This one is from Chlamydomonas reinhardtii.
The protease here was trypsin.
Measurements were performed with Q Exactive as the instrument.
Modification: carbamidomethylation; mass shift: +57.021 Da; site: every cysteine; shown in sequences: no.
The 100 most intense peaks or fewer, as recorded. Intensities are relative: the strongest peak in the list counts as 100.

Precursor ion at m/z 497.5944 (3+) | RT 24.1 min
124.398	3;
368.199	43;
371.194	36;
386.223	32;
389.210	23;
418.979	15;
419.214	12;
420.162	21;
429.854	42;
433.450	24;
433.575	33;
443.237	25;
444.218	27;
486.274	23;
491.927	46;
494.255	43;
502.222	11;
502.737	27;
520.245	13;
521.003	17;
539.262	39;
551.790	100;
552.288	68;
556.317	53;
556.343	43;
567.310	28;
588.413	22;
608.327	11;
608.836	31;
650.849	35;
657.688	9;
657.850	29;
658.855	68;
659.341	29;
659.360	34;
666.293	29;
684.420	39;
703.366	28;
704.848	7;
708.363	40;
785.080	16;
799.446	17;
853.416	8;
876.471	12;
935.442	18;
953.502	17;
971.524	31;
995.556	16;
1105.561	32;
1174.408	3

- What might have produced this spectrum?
  SSTLMTADKLGPGGR (confidence 99%)

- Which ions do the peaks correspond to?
  551.790 = y11^2+, 552.288 = y11^2+ M+1, 658.855 = y13^2+, 556.317 = y6, 491.927 = precursor-NH3^3+, 684.420 = y7, 371.194 = b4-H2O, 659.360 = y13^2+ M+1, 386.223 = y4, 1105.561 = b11, 971.524 = y10, 443.237 = y5, 486.274 = y10^2+, 389.210 = b4, 935.442 = b9, 799.446 = y8, 953.502 = y10-H2O, 520.245 = b5, 608.327 = y12^2+

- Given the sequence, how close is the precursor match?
  The computed m/z is 497.5926; the error is therefore +3.7 ppm.

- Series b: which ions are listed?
  b4, b5, b9 and b11.

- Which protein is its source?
  Putative NADH:ubiquinone oxidoreductase 39 kDa subunit (CHLRE_10g434450v5, Q6V506), residues 34 to 48.